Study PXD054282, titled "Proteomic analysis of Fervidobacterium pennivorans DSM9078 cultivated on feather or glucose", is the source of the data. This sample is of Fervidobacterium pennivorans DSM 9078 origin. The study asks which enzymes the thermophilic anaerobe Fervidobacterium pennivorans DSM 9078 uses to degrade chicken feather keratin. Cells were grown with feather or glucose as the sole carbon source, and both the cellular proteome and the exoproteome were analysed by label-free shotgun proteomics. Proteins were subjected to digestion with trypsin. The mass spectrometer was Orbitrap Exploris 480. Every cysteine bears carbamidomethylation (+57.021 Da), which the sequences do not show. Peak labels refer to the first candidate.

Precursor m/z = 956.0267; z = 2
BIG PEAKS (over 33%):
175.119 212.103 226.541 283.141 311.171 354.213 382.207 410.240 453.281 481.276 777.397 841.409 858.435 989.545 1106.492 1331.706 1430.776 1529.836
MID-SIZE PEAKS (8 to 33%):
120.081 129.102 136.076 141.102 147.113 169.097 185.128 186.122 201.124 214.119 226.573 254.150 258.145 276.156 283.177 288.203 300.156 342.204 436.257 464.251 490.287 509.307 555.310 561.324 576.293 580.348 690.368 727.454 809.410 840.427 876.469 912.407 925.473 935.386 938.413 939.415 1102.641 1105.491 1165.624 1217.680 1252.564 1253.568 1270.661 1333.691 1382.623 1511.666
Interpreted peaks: y1-H2O 129.102; a2 141.102; y1 147.113; b2 169.097; NV-CO internal 186.122; PN internal 212.103; NV internal 214.119; y2-H2O 258.145; y2 276.156; b3 283.141; PNV internal 311.171; DII internal 342.204; a4 354.213; b4 382.207; PNVV internal 410.240; a5 453.281; b5-NH3 464.251; b5 481.276; y4 490.287; PNVVV internal 509.307; y5 561.324; b6 580.348; y6 690.368; y7 777.397; b8 809.410; y8 876.469; y9 989.545; y10 1102.641; y12 1331.706; b13-NH3 1333.691; y13 1430.776; y14 1529.836
Peptide candidates:
  APNVVVNDIIVSEATIEK: firm
Theoretical neutral mass: 1910.0361 Da; Error: +1.5 ppm; Share of listed intensity explained: 61%; Cleavages seen: 14 of 17; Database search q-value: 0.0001; Protein match: Hydrogenase, Fe-only (Ferpe_0862, H9UBT3); Taxon: Fervidobacterium pennivorans; Order not shown by the fragments: A1-P2, N7-D8, T15-I16